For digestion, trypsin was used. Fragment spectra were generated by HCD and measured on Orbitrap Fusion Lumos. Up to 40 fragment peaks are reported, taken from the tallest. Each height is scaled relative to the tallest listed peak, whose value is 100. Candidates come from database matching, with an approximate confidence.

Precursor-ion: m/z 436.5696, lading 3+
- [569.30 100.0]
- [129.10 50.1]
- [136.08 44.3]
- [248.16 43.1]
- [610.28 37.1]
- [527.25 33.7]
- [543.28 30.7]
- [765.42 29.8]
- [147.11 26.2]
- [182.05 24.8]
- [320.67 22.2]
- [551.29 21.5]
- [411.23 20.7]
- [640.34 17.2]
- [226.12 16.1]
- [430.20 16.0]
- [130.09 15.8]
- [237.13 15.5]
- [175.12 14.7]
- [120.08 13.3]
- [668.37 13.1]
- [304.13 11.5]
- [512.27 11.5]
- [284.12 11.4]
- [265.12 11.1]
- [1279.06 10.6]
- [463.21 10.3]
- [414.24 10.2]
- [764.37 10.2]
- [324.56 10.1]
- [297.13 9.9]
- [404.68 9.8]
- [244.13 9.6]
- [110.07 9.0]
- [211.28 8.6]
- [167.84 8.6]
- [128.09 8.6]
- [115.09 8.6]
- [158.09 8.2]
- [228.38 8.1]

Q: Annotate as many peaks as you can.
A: 129.10 is y1-H2O; 130.09 is y1-NH3; 136.08 is Imm-Y; 147.11 is y1; 237.13 is TY-CO internal; 244.13 is DK internal; 248.16 is y2; 265.12 is TY internal; 284.12 is GEP internal; 320.67 is b6++; 411.23 is y3; 414.24 is b4; 430.20 is DKGE internal; 512.27 is y4; 543.28 is b5; 551.29 is y5-H2O; 569.30 is y5; 640.34 is b6; 668.37 is y6; 765.42 is y7

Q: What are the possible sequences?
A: IDKGEPVGTYTK
Assignment confidence: 0.99

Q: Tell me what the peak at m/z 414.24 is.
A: m/z 414.24 represents b4, namely the first 4 residues (IDKG), charge 1+.

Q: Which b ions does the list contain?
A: b4, b5 and b6.

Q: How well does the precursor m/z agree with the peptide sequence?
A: The theoretical value, m/z 436.5662, yields a relative error of +7.7 ppm.